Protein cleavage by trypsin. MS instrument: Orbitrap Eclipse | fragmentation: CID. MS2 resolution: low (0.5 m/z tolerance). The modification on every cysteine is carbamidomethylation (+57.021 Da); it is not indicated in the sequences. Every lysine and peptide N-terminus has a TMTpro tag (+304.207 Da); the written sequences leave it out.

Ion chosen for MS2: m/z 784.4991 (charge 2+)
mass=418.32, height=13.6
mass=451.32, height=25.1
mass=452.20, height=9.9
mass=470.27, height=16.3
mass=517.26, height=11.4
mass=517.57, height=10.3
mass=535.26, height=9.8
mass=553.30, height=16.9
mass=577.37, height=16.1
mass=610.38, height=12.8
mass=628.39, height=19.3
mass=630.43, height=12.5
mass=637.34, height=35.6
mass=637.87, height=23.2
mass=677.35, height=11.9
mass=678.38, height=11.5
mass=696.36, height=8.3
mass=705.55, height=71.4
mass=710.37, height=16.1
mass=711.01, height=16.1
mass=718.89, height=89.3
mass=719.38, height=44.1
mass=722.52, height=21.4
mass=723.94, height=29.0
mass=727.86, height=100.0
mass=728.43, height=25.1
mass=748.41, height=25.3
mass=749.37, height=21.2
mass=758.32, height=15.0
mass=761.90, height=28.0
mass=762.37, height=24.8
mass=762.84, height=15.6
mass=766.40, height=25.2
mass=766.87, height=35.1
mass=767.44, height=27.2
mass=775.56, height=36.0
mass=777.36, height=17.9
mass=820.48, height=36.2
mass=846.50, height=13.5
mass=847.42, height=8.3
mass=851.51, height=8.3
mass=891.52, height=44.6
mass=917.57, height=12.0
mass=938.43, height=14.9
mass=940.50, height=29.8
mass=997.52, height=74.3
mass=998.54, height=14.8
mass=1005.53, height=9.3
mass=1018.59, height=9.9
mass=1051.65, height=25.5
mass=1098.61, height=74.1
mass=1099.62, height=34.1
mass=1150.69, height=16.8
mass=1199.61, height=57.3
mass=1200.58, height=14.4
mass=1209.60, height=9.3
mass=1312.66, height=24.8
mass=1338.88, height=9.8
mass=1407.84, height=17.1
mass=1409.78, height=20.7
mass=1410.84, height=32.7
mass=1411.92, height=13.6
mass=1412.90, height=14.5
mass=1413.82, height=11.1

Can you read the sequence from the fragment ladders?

The neutral mass of the precursor (m/z 784.4991, 2+) is 1566.984 Da.

Reading from the C-terminal end, the y series starts at water plus a proton (19.018):
y1 451.32: +432.30 = K(+304.21)
y 722.52: +271.20 = a gap that may be D + R (this step gives no order)
y 851.51: +128.99 = E
y 938.43: +86.92 = S
y 1051.65: +113.22 = L/I
y 1150.69: +99.04 = V
Final y -> MH+: 417.30 = L/I with the terminal +304.21

Reading from the N-terminal end, the b series starts at a proton (1.007):
b1 418.32: +417.31 = L/I with the terminal +304.21
b2 517.26: +98.94 = V
b3 630.43: +113.17 = L/I
b5 846.50: +216.07 = a gap that may be D + T, or E + S (this step gives no order)
b6 917.57: +71.07 = A
b7 1018.59: +101.02 = T
Going from the last b ion to the whole peptide (MH+ minus water): 531.39 = a gap that may be K(+304.21) + V (this step gives no order)

Joining the ladders at b 1018.59 and y 451.32: 99.09 = V

matched_peptide = LVLSEATVK; calculated_mass = 1566.984 Da. Telling L from I takes more than these masses.

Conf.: confident
Peaks accounted for:
451.32,y(1)
722.52,y(4)
851.51,y(5)
938.43,y(6)
1051.65,y(7)
1150.69,y(8)
418.32,b(1)
517.26,b(2)
630.43,b(3)
846.50,b(5)
917.57,b(6)
1018.59,b(7)
775.56,precursor-H2O²⁺
452.20,y(1)+i
847.42,b(5)+i